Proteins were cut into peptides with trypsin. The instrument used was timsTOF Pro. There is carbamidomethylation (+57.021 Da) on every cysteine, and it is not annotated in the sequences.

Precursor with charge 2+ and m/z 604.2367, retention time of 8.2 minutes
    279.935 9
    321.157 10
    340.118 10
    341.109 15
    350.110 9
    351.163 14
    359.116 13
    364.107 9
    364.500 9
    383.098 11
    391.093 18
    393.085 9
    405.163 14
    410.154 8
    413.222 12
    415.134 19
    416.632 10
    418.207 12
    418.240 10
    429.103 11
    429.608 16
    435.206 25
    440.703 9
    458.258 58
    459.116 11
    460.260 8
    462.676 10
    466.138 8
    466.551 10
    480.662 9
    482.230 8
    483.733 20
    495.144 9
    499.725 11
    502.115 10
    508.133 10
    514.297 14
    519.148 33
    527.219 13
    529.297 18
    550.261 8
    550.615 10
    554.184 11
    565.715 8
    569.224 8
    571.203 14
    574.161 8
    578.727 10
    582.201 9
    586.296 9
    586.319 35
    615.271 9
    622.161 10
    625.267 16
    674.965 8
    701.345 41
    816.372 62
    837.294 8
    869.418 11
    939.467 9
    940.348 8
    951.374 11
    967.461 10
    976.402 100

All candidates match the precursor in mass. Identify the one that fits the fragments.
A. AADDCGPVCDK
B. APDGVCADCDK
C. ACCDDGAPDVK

Answer: C, ACCDDGAPDVK. How many b and y ions match? 0 for A, 1 for B and 7 for C.

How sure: confident
Fragment ions: 364.107 a3, 391.093 int(CDD), 458.258 y4, 529.297 y5, 586.319 y6, 622.161 b5, 701.345 y7, 816.372 y8, 976.402 y9